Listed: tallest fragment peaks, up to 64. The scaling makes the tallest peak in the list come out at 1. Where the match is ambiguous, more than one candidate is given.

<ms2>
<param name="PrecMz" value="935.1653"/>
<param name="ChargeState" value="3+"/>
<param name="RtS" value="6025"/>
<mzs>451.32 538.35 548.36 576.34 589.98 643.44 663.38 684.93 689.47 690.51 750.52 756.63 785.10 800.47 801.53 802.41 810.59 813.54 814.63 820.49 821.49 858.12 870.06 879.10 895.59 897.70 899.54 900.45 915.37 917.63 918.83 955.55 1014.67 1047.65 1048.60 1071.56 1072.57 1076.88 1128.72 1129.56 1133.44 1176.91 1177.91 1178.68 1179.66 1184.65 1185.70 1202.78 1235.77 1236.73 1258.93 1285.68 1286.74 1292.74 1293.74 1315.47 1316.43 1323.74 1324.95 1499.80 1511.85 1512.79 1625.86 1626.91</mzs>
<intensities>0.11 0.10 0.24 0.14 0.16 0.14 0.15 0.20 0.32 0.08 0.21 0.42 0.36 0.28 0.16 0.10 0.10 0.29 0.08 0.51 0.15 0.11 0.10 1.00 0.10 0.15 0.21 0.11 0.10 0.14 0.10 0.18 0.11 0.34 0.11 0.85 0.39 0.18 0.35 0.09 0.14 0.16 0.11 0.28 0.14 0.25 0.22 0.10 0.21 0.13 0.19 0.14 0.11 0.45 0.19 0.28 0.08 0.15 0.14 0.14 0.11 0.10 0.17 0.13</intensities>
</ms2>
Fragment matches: y4 548.36; y5 663.38; y6 800.47; y7 899.54; y8 1014.67; y9 1071.56; y10 1184.65; y11 1285.68; y11^2 643.44; y13 1511.85; y13^2 756.63; y14^2 785.10; y15 1625.86; y15^2 813.54; y16^2 879.10; b3 576.34; b4 689.47; b5 820.49; b7 1047.65; b8 1178.68; b9 1235.77; b10 1292.74; b13^2 810.59; b15^2 895.59; b19^2 1128.72; b21^2 1258.93; b22^2 1315.47; y16-H2O^2 870.06; b14-H2O^2 858.12; b4 M+1 690.51; y6 M+1 801.53; b5 M+1 821.49; y7 M+1 900.45; b7 M+1 1048.60; y9 M+1 1072.57; b8 M+1 1179.66; y10 M+1 1185.70; b9 M+1 1236.73; y11 M+1 1286.74; b10 M+1 1293.74; y13 M+1 1512.79; y15 M+1 1626.91
Call: [TMTpro]-TGILMLNMGGPETLGDVHDFLLR (confident, 99%)
Modified residues: a TMTpro tag on the N-terminus; Theoretical neutral mass: 2802.4733 Da; Backbone bonds with an ion: 17 of 22; Protein: Ferrochelatase, mitochondrial (FECH, P22830); Species: Homo sapiens; Neutral mass: 2802.474 Da; Order not shown by the fragments: T1-I3, L6-N7, P11-E12, F20-L21

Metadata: Sample origin: Homo sapiens. Sample conditions: material: retina (macular punch inferior to fovea); mixed in multiplex: post-mortem interval 12 h and 18 h, 7 donors; fraction: high pH fraction 32% acetonitrile. Cleaved with trypsin. Tandem mass spectra were obtained on Orbitrap Eclipse by means of CID fragmentation. The fragment scans are low resolution (about ±0.5 m/z).